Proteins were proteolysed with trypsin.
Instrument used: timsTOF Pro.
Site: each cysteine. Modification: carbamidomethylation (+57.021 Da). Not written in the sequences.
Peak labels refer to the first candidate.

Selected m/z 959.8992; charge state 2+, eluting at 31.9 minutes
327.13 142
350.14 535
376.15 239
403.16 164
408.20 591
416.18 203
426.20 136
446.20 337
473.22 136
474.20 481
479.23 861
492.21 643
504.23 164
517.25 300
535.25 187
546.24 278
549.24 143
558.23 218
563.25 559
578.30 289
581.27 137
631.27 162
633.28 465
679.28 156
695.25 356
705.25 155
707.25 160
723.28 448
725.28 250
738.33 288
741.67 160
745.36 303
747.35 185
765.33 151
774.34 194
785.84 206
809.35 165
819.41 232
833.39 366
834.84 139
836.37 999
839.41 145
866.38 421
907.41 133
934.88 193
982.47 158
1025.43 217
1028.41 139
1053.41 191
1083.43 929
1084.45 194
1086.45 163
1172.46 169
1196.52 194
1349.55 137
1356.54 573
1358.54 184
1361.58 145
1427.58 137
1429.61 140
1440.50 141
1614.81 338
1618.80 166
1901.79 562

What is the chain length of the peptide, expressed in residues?
The peptide has 18 residues.

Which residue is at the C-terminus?
The residue is lysine (K).

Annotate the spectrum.
350.14 is b(3) | 403.16 is b(4)-18 | 408.20 is y(3) | 474.20 is b(5)-18 | 479.23 is y(4) | 492.21 is b(5) | 535.25 is a(6) | 563.25 is b(6) | 578.30 is y(5) | 723.28 is b(7) | 738.33 is y(6) | 836.37 is b(8) | 866.38 is y(8) | 1053.41 is b(10) | 1083.43 is y(10) | 1196.52 is y(11) | 1356.54 is y(12) | 1427.58 is y(13)

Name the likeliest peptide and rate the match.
{"SFDAAACIGCGACVATCK": "99%"}

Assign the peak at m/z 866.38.
The signal at m/z 866.38 corresponds to y(8), namely the last 8 residues (GACVATCK), charge 1+.

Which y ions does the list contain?
y3, y4, y5, y6, y8, y10, y11, y12 and y13.